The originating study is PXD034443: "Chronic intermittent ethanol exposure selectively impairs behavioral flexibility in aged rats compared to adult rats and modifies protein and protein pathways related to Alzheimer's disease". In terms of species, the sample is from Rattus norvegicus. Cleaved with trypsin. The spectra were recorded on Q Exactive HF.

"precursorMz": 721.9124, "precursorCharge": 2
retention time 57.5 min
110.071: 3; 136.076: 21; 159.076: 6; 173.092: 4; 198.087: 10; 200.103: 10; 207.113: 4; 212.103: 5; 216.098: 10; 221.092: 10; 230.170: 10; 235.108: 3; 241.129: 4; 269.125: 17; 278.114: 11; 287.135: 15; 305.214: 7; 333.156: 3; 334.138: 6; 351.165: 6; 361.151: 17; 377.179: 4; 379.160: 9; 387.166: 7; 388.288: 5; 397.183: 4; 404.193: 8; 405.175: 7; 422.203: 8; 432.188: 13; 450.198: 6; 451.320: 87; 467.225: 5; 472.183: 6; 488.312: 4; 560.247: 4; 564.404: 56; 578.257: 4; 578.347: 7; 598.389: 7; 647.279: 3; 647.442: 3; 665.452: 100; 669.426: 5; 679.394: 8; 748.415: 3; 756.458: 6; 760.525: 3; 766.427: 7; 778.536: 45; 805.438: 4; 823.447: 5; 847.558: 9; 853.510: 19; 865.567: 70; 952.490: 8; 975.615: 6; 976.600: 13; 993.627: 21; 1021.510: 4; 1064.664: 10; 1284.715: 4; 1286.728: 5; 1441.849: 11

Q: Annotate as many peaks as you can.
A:
- 136.076: imm. Y
- 159.076: int(GT)
- 173.092: int(TA)
- 198.087: int(QS-H2O)
- 200.103: int(AQ)
- 216.098: int(QS)
- 221.092: b2
- 269.125: int(AQS-H2O)
- 278.114: b3
- 287.135: int(AQS)
- 305.214: tag ion
- 351.165: a4
- 361.151: b4-H2O
- 379.160: b4
- 422.203: a5
- 432.188: b5-H2O
- 450.198: b5
- 451.320: y1
- 488.312: y6-H2O 2+
- 560.247: b6-H2O
- 564.404: y2
- 578.257: b6
- 647.279: b7-H2O
- 647.442: y3-H2O
- 665.452: y3
- 760.525: y4-H2O
- 778.536: y4
- 847.558: y5-H2O
- 865.567: y5
- 975.615: y6-H2O
- 976.600: y6-NH3
- 993.627: y6
- 1064.664: y7

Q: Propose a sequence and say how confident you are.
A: YGGTAQSLTLK[+304.2071] (prob. 99%)

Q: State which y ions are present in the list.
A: y1, y2, y3, y4, y5, y6 and y7.

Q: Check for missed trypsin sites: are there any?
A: The peptide contains none.